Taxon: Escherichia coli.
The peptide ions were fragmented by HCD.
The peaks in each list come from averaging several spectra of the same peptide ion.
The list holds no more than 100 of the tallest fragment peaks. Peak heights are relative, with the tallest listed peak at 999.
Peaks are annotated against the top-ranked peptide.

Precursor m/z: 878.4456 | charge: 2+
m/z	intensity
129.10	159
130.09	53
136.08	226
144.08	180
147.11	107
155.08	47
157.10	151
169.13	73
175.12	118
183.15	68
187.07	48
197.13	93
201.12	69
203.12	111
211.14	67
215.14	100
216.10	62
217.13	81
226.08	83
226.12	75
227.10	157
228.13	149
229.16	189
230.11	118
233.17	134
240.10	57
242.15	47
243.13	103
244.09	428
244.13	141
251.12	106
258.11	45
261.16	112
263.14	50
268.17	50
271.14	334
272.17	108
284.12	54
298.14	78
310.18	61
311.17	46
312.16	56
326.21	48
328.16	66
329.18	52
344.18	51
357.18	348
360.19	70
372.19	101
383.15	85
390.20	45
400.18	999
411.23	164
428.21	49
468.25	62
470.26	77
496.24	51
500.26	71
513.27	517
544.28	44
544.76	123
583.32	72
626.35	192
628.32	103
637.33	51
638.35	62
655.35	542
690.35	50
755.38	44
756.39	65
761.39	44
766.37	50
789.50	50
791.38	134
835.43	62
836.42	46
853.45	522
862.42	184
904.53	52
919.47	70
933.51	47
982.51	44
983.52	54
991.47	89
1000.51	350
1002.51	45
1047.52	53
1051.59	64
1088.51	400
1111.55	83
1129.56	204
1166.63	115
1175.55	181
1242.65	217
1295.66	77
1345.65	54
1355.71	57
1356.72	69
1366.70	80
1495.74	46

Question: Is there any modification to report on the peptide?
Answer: Yes - carboxylation on E3.

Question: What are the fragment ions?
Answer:
655.35 → y5
853.45 → y7
1000.51 → b8
136.08 → immonium Y
1242.65 → y10
1129.56 → y9
411.23 → y3
129.10 → y1-H2O
228.13 → b2
147.11 → y1
372.19 → internal LEF-H2O
383.15 → b3-H2O
1111.55 → y9-H2O
1356.72 → y11 isotope
756.39 → b6
835.43 → y7-H2O
310.18 → y2
1355.71 → y11
130.09 → y1-NH3
496.24 → b4-H2O
637.33 → y5-H2O
836.42 → y7-NH3
390.20 → internal LEF
544.28 → internal PTPFT

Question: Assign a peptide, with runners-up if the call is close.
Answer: LNE(co2)LLEFPTPFTYK
Posterior probability: 0.99